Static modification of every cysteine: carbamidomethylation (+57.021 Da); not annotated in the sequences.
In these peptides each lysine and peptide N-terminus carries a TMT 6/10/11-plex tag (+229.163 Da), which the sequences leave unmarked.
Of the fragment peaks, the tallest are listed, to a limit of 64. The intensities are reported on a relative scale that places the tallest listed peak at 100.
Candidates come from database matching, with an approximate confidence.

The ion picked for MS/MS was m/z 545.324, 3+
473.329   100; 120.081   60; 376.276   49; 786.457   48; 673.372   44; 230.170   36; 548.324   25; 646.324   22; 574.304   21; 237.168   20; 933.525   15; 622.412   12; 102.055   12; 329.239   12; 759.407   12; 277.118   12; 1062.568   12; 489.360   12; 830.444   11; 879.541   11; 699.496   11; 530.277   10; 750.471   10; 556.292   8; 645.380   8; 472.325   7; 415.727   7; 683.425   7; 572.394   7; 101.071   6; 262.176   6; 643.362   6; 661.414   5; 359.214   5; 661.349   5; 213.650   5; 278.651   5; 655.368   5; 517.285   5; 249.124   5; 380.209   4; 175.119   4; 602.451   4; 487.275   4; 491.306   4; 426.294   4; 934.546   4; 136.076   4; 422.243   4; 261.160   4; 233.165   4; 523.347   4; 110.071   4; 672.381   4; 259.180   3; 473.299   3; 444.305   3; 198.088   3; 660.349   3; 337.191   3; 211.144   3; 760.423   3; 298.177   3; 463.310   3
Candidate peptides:
1) EQSVLFEVPK 0.99
Modified residues: only the fixed ones
Explained intensity: 64%
Backbone bonds with an ion: 9 of 9
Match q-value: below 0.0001
Protein match: Synaptotagmin-like protein 4 (Sytl4, Q8VHQ7)
Neutral mass: 1632.950 Da
Identified fragments: y1 376.276; y2 473.329; y2++ 237.168; y3 572.394; b1 359.214; b2 487.275; b3 574.304; b4 673.372; b5 786.457; b6 933.525; b7 1062.568; y4-H2O 683.425; b3-H2O 556.292; b4-H2O 655.368; a4 645.380; int LF-CO 233.165; int FE-CO 249.124; int LF 261.160; int FE 277.118; imm. Q 101.071; imm. E 102.055; imm. F 120.081; cleaved tag 230.170

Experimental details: organism=Rattus norvegicus. The study asks how glucose stimulation changes protein phosphorylation and kinase activity over time in insulin-secreting rat beta-cells. INS-1E cells were exposed to high glucose (16.7 mM) or kept at low glucose (2.5 mM) for 5, 30 and 60 min. Samples were TMT10plex-multiplexed, so each run holds several conditions, and both phospho-enriched and non-enriched fractions were analysed. Experimental condition: strain: INS-1E; material: cell lysate; medium: Krebs-Ringer bicarbonate HEPES buffer; multiplexed conditions: high glucose 16.7 mM and low glucose 2.5 mM at 5, 30 and 60 min. The digesting enzyme was trypsin. Acquisition was done on LTQ Orbitrap Elite.